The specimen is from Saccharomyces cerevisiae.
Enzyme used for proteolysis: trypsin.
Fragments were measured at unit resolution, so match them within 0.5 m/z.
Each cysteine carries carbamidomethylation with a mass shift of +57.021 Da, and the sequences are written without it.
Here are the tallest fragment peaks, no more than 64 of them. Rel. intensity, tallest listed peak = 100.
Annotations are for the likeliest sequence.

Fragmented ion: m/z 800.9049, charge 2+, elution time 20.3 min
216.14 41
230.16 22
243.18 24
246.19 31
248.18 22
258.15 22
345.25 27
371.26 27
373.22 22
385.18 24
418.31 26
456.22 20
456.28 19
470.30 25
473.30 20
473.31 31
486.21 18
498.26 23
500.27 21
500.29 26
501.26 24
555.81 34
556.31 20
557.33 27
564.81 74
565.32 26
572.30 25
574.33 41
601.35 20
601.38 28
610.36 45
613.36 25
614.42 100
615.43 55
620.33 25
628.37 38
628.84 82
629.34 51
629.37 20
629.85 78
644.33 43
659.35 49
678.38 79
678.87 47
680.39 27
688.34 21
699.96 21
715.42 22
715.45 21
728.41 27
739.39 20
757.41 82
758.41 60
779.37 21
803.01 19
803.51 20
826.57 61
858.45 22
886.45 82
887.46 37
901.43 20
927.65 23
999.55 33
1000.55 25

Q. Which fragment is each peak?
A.
243.18,b2+
246.19,y2+
345.25,y3+
456.28,y4-NH3+
473.31,y4+
557.33,b5+
610.36,b6-H2O+
628.37,b6+
715.42,y6+
739.39,b7-H2O+
757.41,b7+
858.45,a8+
886.45,b8+
887.46,b8+ iso1
999.55,b9+
1000.55,b9+ iso1

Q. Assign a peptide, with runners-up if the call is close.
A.
1. EILSNAEELEQVVQ: very high, 99%